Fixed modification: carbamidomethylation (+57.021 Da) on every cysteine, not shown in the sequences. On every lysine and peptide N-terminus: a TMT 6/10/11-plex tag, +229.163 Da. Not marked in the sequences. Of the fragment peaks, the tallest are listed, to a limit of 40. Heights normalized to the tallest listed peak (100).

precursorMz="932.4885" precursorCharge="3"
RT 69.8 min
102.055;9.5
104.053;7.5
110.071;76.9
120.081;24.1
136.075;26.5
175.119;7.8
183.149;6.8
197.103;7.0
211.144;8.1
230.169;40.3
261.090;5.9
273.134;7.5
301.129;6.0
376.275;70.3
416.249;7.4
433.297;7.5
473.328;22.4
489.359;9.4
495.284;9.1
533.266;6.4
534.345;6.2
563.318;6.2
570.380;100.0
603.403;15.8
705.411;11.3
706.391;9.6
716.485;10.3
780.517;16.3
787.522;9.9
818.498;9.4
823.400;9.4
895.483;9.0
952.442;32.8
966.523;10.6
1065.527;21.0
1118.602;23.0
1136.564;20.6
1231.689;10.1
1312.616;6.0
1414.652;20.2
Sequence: WFMEEIAYDITSHYPLPPK [confident, 99%]
Formula: C128[13C]8H197N25[15N]2O34S; Matched intensity: 75%; Backbone bonds with an ion: 11 of 18; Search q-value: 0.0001; From protein: N-acetylgalactosaminyltransferase 7 (GALNT7, Q86SF2); Location: 512-530; Residues whose order the peaks leave open: M3-E4, Y8-D9, I10-Y14, P15-L16
Fragment assignments: imm. E 102.06; imm. M 104.05; imm. H 110.07; imm. F 120.08; imm. Y 136.08; internal PL-CO 183.15; internal PL 211.14; cleaved tag 230.17; internal ME 261.09; internal HY-CO 273.13; internal HY 301.13; y(1) 376.28; b(1) 416.25; y(2) 473.33; b(2) 563.32; y(3) 570.38; y(5) 780.52; b(4) 823.40; b(5) 952.44; b(6) 1065.53; b(7) 1136.56; b(9) 1414.65

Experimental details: The sample was prepared from Homo sapiens. The digest was prepared with trypsin. Instrument = Q Exactive; fragmentation = HCD.